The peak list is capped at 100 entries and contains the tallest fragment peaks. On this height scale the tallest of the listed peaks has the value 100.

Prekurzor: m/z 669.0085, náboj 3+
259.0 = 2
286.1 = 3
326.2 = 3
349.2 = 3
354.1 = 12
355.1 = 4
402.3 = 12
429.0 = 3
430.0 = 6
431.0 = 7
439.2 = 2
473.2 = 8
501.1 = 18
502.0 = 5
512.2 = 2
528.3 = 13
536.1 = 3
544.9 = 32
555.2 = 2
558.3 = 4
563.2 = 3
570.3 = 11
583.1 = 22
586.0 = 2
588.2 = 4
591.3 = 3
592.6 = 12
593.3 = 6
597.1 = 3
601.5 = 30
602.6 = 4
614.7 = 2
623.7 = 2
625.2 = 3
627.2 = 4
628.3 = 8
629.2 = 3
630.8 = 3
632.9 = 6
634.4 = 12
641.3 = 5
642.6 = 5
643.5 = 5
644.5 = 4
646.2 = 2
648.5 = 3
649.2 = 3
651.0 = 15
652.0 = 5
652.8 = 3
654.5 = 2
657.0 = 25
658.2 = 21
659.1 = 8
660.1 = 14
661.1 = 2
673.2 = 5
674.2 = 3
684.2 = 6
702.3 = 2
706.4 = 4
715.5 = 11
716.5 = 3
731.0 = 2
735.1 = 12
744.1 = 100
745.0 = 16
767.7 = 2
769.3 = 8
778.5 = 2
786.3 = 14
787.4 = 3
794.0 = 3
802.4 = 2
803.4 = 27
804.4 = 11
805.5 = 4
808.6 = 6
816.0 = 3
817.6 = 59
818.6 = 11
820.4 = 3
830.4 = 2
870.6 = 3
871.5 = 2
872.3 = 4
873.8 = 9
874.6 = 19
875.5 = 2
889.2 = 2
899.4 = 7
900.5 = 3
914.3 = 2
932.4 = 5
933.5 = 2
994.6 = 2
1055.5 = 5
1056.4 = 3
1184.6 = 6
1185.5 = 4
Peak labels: 349.2 y3 +TTK | 591.3 y5 +EI | 803.4 y7 +PD | 402.3 y7++ | 932.4 y8 +E | 544.9 y9++ +R | 601.5 y10++ +L | 715.5 y12++ +DI | 744.1 y13++ +G | 817.6 y14++ +F | 873.8 y15++ +L | 583.1 y15+++ | 259.0 b2 +EE | 735.1 y13-H2O++ | 501.1 b4-H2O | 528.3 b9-H2O++ | 354.1 b3-H2O or y6++ | 786.3 b7-H2O or y7-NH3 | 502.0 b4-H2O 13C | 933.5 y8 13C
Proposed sequence: EELFGDILREPDEITTK
Match confidence: 0.99
PTMs: none
Formula: C88H141N21O32
Precursor mass error: -0.7 ppm
Bonds covered: 10 of 16
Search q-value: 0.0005
Order taken from the database: D6-I7, P11-D12, E13-I14, T15-K17

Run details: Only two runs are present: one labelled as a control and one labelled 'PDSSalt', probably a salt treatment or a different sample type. Proteins were subjected to digestion with trypsin. Fragmentation: CID. Fragments were measured at unit resolution, so match them within 0.5 m/z.